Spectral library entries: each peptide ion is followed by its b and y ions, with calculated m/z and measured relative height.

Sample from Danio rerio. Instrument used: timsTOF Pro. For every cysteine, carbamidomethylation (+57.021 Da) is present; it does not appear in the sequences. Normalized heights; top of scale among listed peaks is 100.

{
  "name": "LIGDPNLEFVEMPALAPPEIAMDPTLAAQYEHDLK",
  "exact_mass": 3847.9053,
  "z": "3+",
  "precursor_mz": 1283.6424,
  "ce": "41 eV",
  "peaks": [[399.2238, 23, "b4"], [496.2766, 48, "b5"], [512.2827, 46, "y4"], [610.3195, 57, "b6"], [693.3566, 100, "y12 2+"], [723.4036, 46, "b7"], [750.8701, 54, "y13 2+"], [804.3887, 57, "y6"], [852.4462, 61, "b8"], [908.4509, 98, "y16 2+"], [999.5146, 18, "b9"], [1003.4843, 20, "y8"], [1070.0250, 84, "y19 2+"], [1074.5215, 36, "y9"], [1098.5830, 100, "b10"], [1105.5436, 88, "y20 2+"], [1227.6256, 55, "b11"], [1246.1305, 62, "y23 2+"], [1288.6532, 20, "y11"], [1311.6508, 18, "y24 2+"], [1358.6660, 82, "b12"], [1376.1720, 96, "y25 2+"], [1499.2405, 16, "y27 2+"]]
}

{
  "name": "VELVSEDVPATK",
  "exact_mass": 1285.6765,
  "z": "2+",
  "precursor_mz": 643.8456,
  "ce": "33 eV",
  "peaks": [[229.1183, 51, "b2"], [248.1605, 38, "y2"], [319.1976, 62, "y3"], [342.2024, 100, "b3"], [416.2504, 58, "y4"], [441.2708, 24, "b4"], [515.3188, 39, "y5"], [528.3028, 32, "b5"], [630.3457, 60, "y6"], [657.3454, 38, "b6"], [759.3883, 13, "y7"], [772.3723, 11, "b7"], [846.4203, 80, "y8"], [871.4407, 30, "b8"], [945.4888, 97, "y9"], [1058.5729, 24, "y10"], [1187.6154, 31, "y11"]]
}

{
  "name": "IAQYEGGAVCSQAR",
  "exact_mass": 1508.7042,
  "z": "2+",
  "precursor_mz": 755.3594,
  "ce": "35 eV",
  "peaks": [[246.1561, 17, "y2"], [313.1870, 53, "b3"], [374.2146, 45, "y3"], [461.2467, 21, "y4"], [476.2504, 39, "b4"], [605.2930, 20, "b5"], [621.2773, 100, "y5"], [662.3144, 16, "b6"], [719.3359, 19, "b7"], [720.3458, 33, "y6"], [790.3730, 7, "b8"], [791.3829, 38, "y7"], [848.4043, 47, "y8"], [889.4414, 26, "b9"], [905.4258, 75, "y9"], [1034.4684, 26, "y10"], [1049.4720, 23, "b10"], [1197.5317, 7, "y11"], [1325.5903, 11, "y12"], [1396.6274, 6, "y13"]]
}

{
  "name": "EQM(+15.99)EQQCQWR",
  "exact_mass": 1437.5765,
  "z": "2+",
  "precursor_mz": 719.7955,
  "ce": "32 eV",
  "peaks": [[258.1085, 8, "b2"], [361.1983, 100, "y2"], [405.1439, 68, "b3"], [489.2568, 22, "y3"], [534.1865, 31, "b4"], [649.2875, 36, "y4"], [662.2450, 19, "b5"], [777.3461, 28, "y5"], [790.3036, 32, "b6"], [905.4047, 29, "y6"], [950.3342, 27, "b7"], [1034.4473, 32, "y7"], [1181.4827, 9, "y8"]]
}

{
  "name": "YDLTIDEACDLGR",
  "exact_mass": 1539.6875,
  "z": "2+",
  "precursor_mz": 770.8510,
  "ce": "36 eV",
  "peaks": [[279.0975, 85, "b2"], [345.2245, 65, "y3"], [392.1816, 40, "b3"], [493.2293, 14, "b4"], [606.3134, 52, "b5"], [620.2820, 100, "y5"], [691.3192, 15, "y6"], [721.3403, 15, "b6"], [820.3618, 40, "y7"], [921.4200, 54, "b8"], [935.3887, 15, "y8"], [1048.4728, 54, "y9"], [1149.5205, 31, "y10"], [1262.6045, 15, "y11"]]
}

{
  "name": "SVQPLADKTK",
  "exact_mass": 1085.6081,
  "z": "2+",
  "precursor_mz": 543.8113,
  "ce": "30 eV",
  "peaks": [[187.1077, 27, "b2"], [248.1605, 28, "y2"], [315.1663, 28, "b3"], [376.2554, 42, "y3"], [412.2191, 5, "b4"], [491.2824, 20, "y4"], [525.3031, 25, "b5"], [562.3195, 70, "y5"], [675.4036, 20, "y6"], [772.4564, 100, "y7"], [900.5149, 18, "y8"], [940.5098, 15, "b9"]]
}